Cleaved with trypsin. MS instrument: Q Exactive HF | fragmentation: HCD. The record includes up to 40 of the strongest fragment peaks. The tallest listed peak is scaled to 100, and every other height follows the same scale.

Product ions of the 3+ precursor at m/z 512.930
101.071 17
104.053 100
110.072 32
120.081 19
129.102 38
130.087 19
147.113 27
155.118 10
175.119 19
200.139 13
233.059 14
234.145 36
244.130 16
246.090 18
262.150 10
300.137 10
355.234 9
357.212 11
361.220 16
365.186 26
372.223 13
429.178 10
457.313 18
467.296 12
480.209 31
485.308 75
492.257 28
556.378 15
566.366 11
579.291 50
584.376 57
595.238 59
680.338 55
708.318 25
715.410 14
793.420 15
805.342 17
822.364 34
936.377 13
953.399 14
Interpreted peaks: 104.053: M immonium, 129.102: y1-H2O+, 130.087: y1-NH3+, 147.113: y1+, 234.145: y2+, 244.130: internal-TAA, 246.090: internal-MN, 355.234: internal-AALV, 357.212: internal-TAAL, 365.186: y3+, 372.223: b4+, 457.313: a5+, 467.296: b5-H2O+, 480.209: y4+, 485.308: b5+, 556.378: a6+, 566.366: b6-H2O+, 584.376: b6+, 595.238: y5+, 708.318: y6+, 715.410: b7+, 805.342: y7-NH3+, 822.364: y7+, 936.377: y8-NH3+, 953.399: y8+
Call: KTAALVMNIDDMSK
Posterior probability: 0.99
Mods: none
Formula: C64H113N17O22S2
Theoretical neutral mass: 1535.7688 Da
Share of listed intensity explained: 69%
Order taken from the database: K1-A4